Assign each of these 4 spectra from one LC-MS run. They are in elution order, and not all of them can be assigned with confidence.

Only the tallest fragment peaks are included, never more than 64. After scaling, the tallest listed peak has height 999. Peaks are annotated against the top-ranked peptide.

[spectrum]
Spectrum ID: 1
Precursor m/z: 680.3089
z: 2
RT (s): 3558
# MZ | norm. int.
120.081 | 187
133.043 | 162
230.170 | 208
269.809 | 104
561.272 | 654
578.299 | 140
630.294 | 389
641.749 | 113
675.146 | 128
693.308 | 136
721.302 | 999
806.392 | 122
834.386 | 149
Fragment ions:
561.272  b(3) +[TMT6plex]-SED
721.302  b(4) +C[Carbamidomethyl]
834.386  b(5) +L
693.308  a(4)
806.392  a(5)
120.081  immonium F
133.043  immonium C(cam)
230.170  intact tag
Hits:
1. [TMT6plex]-SEDC[Carbamidomethyl]LC[Carbamidomethyl]TVF [uncertain, 60%]

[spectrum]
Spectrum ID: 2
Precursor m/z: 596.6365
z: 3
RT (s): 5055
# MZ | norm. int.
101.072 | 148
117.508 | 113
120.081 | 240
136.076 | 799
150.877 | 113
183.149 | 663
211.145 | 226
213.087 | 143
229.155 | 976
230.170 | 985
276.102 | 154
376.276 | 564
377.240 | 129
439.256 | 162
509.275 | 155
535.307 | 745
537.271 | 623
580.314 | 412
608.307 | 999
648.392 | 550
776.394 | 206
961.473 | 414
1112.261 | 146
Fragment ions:
229.155  y(2) +PL
377.240  b(1) +[TMT6plex]-F
537.271  b(2) +C[Carbamidomethyl]
608.307  b(3) +A
776.394  b(5) +PA
961.473  b(7) +GQ
211.145  y(2)-H2O
439.256  y(4)-H2O
509.275  a(2)
580.314  a(3)
213.087  int DP
101.072  immonium Q
120.081  immonium F
230.170  intact tag
Hits:
1. [TMT6plex]-FC[Carbamidomethyl]APAGQC[Carbamidomethyl]PIIDPL [probable, 90%]
Chemical formula: C77[13C]4H127N18[15N]O22S2
Monoisotopic mass: 1786.8949 Da
Error: -4.0 ppm

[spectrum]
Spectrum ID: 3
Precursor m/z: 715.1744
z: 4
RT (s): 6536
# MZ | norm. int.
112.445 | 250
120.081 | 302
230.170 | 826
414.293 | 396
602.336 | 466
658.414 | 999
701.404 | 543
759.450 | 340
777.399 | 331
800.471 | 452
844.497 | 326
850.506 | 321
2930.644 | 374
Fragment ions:
759.450  y(7)
850.506  y(13) 2+
602.336  b(4)
701.404  b(5) +V
800.471  b(6) +V
120.081  immonium F
230.170  intact tag
Hits:
1. [TMT6plex]-VEGSVVLSGVVENLQK[TMT6plex]PVVAFAR with an M+2 precursor [uncertain, 60%]

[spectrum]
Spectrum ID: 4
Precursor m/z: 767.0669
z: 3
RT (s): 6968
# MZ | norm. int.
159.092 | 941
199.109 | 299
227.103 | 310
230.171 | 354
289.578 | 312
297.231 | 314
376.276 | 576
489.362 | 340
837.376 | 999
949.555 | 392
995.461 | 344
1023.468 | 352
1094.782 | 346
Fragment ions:
376.276  y(1) +K[TMT6plex]
489.362  y(2) +I
949.555  y(6)
837.376  b(5)
1023.468  b(6) +W
995.461  a(6)
199.109  int PE-CO
227.103  int PE
159.092  immonium W
230.171  intact tag
Hits:
1. [TMT6plex]-WSSC[Carbamidomethyl]SWVLDPEAYIK[TMT6plex] [probable, 90%]
Chemical formula: C101[13C]8H161N21[15N]2O29S
Monoisotopic mass: 2298.1760 Da
Error: +1.2 ppm

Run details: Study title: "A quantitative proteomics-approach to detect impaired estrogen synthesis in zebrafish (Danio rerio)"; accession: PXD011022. Material from Danio rerio was analysed. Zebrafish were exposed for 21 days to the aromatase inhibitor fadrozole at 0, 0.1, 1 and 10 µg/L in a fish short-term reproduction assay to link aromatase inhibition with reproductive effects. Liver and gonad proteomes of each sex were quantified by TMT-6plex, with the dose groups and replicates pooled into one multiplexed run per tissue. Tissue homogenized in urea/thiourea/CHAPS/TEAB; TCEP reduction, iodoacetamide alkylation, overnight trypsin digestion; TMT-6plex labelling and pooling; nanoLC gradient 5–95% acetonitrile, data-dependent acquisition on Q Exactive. The peptides come from proteins digested with trypsin. Data acquired on Q Exactive.